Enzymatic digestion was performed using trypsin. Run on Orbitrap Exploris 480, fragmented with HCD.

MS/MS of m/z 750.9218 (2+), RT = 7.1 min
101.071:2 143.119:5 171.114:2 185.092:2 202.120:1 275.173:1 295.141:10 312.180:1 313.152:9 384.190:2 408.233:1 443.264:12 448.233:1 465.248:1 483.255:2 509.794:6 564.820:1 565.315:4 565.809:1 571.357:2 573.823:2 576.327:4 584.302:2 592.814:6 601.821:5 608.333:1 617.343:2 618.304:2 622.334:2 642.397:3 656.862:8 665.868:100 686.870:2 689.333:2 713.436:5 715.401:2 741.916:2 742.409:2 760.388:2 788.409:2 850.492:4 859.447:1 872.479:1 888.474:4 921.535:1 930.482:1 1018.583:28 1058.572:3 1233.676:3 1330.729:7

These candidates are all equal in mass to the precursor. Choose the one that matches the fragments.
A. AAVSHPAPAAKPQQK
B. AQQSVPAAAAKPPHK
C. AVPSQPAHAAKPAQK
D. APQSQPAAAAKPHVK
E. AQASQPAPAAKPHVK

It is C, AVPSQPAHAAKPAQK. Ion matches (b and y): 2 for A, 1 for B, 21 for C, 2 for D and 1 for E.

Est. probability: 99%
Labelled peaks:
ion	m/z
y2	275.173
y4	443.264
y5	571.357
y6	642.397
y7	713.436
y8	850.492
y9	921.535
y10	1018.583
y10++	509.794
y11++	573.823
y12	1233.676
y12++	617.343
y13	1330.729
y13++	665.868
y14++	715.401
b2	171.114
b5	483.255
b8	788.409
b9	859.447
b10	930.482
b11	1058.572
y11-NH3++	565.315
y12-H2O++	608.333
y13-H2O++	656.862
b5-H2O	465.248
a2	143.119
precursor-H2O++	741.916
precursor-NH3++	742.409
int. PS	185.092
int. PSQ-H2O	295.141
int. PSQ	313.152
int. SQPA	384.190
int. PAHAA	448.233
int. PAHAAK	576.327
int. PSQPAH	618.304
imm(Q)	101.071